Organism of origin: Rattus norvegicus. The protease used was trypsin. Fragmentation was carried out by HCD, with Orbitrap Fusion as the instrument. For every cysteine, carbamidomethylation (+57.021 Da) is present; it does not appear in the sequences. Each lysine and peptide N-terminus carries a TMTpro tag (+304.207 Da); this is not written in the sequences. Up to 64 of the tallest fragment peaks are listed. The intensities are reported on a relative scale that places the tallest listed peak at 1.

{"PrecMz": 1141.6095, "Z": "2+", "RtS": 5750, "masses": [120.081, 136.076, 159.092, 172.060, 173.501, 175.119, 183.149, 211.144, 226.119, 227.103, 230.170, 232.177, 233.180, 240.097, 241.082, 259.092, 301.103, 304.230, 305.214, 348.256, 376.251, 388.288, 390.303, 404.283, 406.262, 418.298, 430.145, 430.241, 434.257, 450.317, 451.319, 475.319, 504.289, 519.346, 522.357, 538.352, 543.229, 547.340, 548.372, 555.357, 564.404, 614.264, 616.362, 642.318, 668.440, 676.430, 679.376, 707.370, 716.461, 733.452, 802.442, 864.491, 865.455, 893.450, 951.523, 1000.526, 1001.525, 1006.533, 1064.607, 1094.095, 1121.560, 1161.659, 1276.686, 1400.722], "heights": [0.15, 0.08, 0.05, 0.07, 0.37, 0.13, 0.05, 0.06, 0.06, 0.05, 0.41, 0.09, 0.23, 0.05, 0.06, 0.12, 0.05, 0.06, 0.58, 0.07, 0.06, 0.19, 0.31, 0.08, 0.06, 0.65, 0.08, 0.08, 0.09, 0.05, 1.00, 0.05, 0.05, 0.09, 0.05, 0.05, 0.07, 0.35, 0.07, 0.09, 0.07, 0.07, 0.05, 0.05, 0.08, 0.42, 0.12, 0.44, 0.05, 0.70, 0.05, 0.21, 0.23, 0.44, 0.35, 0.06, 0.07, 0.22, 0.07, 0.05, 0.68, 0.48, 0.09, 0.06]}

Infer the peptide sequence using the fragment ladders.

At charge 2+, a precursor m/z of 1141.6095 gives a neutral mass of 2281.204 Da.

y series | from C-terminus | start H2O + H+ (19.018):
y1 451.319: +432.301 = K(+304.21)
y3 676.430: +225.111 = possibly P + Q (order not shown)
y4 733.452: +57.022 = G
y5 864.491: +131.039 = M
y6 951.523: +87.032 = S
y7 1064.607: +113.084 = L/I
y8 1161.659: +97.052 = P
y9 1276.686: +115.027 = D
Between the last y ion and the whole peptide (MH+): 1005.53 = an unread stretch

Reading from the N-terminal end, the b series starts at a proton (1.007):
b1 418.298: +417.291 = L/I with the terminal +304.21
b2 547.340: +129.042 = E
b3 707.370: +160.030 = C(+57.02)
b4 893.450: +186.080 = W
b5 1006.533: +113.083 = L/I
b6 1121.560: +115.027 = D

Putting the steps together: LECWLDPLSMG[225.111]K. This is not a full sequence. Leu and Ile weigh the same, so both are written L.

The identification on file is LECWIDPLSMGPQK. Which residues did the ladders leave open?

PQ weighs 225.111, for the gap of 225.111.
Calculated mass 2281.210 Da; observed 2281.204 Da.

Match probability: 99%
Peak labels:
mz,ion
159.092,imm. W
183.149,internal PL-CO
211.144,internal PL
226.119,internal PQ
305.214,intact tag
390.303,a1
418.298,b1
451.319,y1
519.346,a2
547.340,b2
676.430,y3
679.376,a3
707.370,b3
733.452,y4
864.491,y5
865.455,a4
893.450,b4
951.523,y6
1006.533,b5
1064.607,y7
1121.560,b6
1161.659,y8
1276.686,y9
1400.722,b9-H2O